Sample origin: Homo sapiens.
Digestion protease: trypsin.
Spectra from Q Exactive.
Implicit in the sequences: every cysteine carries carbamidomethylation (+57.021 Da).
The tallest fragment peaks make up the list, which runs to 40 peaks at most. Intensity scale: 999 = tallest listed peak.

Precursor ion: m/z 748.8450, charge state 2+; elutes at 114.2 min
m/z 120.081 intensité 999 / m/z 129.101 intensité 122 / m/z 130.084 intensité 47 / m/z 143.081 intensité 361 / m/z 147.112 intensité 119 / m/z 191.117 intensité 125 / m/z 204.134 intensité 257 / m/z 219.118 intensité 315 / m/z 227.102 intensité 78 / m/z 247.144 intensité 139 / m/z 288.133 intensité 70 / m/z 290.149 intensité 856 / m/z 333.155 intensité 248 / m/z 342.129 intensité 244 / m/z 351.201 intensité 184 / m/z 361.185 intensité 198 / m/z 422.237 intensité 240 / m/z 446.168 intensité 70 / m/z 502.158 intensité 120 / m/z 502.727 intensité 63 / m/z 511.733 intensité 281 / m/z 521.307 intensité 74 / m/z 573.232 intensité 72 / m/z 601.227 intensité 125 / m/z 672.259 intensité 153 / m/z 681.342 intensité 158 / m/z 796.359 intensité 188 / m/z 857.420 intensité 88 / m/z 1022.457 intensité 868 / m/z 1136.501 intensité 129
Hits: {"(carb)-VFANPEDCVAFGK": "good"}
PTMs: carbamylation on the N-terminus
Molecular formula: C66H97N17O21S
Monoisotopic mass: 1495.6766 Da
Explained intensity: 88%
Bonds covered: 11 of 12
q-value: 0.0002
Organism: Homo sapiens
Observed mass: 1495.675 Da
Matched peaks: 120.081 imm. F, 129.101 y1-18, 130.084 y1-17, 143.081 b1, 147.112 y1, 204.134 y2, 227.102 internal PE, 290.149 b2, 333.155 internal FAN, 342.129 internal PED, 351.201 y3, 361.185 b3, 422.237 y4, 446.168 internal DCVA, 502.158 internal PEDC, 502.727 y9-18^2+, 511.733 y9^2+, 521.307 y5, 601.227 internal PEDCV, 672.259 internal PEDCVA, 681.342 y6, 796.359 y7, 1022.457 y9, 1136.501 y10